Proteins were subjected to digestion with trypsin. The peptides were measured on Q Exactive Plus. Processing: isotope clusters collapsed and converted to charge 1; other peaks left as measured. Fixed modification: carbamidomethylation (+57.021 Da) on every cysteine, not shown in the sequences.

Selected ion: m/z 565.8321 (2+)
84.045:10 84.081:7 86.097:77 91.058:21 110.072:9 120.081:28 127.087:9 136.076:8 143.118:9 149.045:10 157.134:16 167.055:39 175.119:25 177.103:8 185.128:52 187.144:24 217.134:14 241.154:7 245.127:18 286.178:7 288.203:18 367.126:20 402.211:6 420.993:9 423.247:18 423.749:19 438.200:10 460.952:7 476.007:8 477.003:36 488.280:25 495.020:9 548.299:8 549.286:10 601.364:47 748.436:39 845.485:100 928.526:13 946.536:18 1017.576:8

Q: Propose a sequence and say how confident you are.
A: IATPFIAELR
Estimated probability: 0.99

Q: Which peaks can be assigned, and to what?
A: 175.119 is y1; 288.203 is y2; 488.280 is y4; 601.364 is y5; 748.436 is y6; 845.485 is y7; 423.247 is y7^2; 946.536 is y8; 1017.576 is y9; 185.128 is b2; 286.178 is b3; 928.526 is y8-H2O; 157.134 is a2; 217.134 is int. PF-CO; 245.127 is int. PF; 84.045 is E-H2O immonium; 86.097 is L/I immonium; 120.081 is F immonium; 423.749 is y7^2 M+1

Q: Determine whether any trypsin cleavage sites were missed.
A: None.

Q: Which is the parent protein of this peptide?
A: Tryptophan--tRNA ligase (trpS, Q9HVX6), residues 319 to 328.

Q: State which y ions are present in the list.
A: y1, y2, y4, y5, y6, y7, y8 and y9.